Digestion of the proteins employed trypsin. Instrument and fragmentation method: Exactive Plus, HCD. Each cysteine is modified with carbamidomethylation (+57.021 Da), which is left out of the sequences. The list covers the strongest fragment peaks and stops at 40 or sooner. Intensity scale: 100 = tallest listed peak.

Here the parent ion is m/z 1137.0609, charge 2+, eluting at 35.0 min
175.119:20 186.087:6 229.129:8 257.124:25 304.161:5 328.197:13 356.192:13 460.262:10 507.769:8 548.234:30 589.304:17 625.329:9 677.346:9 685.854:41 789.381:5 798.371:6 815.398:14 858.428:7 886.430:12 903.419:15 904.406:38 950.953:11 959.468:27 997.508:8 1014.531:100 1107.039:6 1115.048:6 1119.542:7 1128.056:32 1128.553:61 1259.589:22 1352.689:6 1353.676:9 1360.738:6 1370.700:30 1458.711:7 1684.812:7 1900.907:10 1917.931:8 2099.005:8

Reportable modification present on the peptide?
No, nothing to report.

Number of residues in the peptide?
21 residues.

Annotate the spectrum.
175.119 y1
186.087 b3
229.129 a4
257.124 b4
304.161 y2
328.197 a5
356.192 b5
460.262 y3
548.234 internal-PTAYD
589.304 y4
625.329 b8
677.346 y11-NH3^2
685.854 y11^2
798.371 y6-NH3
815.398 y6
886.430 y7
903.419 b10
950.953 y16-NH3^2
959.468 y16^2
997.508 y8-NH3
1014.531 y8
1128.056 p-H2O^2
1128.553 p-NH3^2
1259.589 b13
1352.689 y11-H2O
1353.676 y11-NH3
1370.700 y11
1458.711 b15
1684.812 b17
1900.907 y16-NH3
1917.931 y16
2099.005 b20

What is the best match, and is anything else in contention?
1. AGGAVPTAYDQIDKAPEERER (very high, 99%)

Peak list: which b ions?
b3, b4, b5, b8, b10, b13, b15, b17 and b20.

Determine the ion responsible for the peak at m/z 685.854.
The peak at m/z 685.854 is the ion y11^2, which here means the last 11 residues (QIDKAPEERER), charge 2+.

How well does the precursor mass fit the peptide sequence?
Calculation gives m/z 1137.0615, hence an error of -0.5 ppm.